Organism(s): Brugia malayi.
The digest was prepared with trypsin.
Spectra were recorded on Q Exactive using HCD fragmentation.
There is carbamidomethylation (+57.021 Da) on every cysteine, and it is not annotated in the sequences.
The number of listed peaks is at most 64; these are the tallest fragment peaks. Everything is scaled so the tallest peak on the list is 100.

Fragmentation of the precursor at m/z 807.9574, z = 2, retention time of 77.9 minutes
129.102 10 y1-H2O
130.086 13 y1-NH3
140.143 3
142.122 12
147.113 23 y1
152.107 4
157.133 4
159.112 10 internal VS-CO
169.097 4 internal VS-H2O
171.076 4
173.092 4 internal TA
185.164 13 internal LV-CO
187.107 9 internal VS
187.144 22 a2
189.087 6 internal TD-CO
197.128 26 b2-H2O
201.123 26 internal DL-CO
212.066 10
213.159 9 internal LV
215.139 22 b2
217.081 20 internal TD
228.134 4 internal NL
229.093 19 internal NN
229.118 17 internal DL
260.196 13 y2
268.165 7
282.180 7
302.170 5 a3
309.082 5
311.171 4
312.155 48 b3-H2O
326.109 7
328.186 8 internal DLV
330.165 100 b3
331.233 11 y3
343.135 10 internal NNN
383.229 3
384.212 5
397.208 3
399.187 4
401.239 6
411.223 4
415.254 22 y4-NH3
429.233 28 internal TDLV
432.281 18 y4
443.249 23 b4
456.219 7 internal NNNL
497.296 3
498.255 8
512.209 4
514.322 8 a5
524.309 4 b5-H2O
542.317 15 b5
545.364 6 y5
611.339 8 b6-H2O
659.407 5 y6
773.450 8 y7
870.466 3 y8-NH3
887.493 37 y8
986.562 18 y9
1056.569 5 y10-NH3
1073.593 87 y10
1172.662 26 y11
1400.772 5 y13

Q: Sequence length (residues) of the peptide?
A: 15 residues in total.

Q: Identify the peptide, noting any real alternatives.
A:
1. ITDLVSVNNNLTAIK, 0.99

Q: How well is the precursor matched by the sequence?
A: +0.9 ppm, based on a calculated m/z of 807.9567.

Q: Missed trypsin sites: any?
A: The peptide contains none.

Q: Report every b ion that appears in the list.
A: b2, b3, b4 and b5.